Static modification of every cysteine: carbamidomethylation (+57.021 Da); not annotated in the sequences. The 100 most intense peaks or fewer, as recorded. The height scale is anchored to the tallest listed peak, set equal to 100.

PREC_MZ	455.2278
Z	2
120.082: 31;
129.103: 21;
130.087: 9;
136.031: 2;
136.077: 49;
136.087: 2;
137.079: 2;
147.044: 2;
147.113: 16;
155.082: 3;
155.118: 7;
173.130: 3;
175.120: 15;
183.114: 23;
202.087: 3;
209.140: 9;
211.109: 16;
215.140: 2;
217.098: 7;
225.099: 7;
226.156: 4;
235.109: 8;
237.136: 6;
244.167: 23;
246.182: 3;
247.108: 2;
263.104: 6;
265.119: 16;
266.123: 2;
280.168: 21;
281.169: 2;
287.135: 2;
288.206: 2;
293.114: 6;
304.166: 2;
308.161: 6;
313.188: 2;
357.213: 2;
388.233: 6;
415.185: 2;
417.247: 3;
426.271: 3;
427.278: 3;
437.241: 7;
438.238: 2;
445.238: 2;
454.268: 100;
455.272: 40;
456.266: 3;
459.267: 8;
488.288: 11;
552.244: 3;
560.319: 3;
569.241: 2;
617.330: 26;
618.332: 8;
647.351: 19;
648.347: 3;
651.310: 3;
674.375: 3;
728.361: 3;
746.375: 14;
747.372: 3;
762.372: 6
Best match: FDSTAGVGR
Posterior probability: 0.99
Modifications: none
Elemental formula: C38H60N12O14
Theoretical neutral mass: 908.4352 Da
Intensity explained: 16%
Bond coverage: 6 of 8
Marked peaks:
120.08 immonium F
175.12 y1+
235.11 a2+
263.10 b2+
388.23 y4+
459.27 y5+
560.32 y6+
647.35 y7+
762.37 y8+

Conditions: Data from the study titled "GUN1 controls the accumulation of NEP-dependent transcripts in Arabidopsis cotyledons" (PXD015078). Material from Arabidopsis thaliana was analysed. Sample details: strain: Col-0; genotype: wild type; material: seedlings (cotyledons); treatment: lincomycin; time: 6 days after sowing; extract: soluble protein fraction. Proteins were cut into peptides with trypsin. The spectra were recorded on Q Exactive.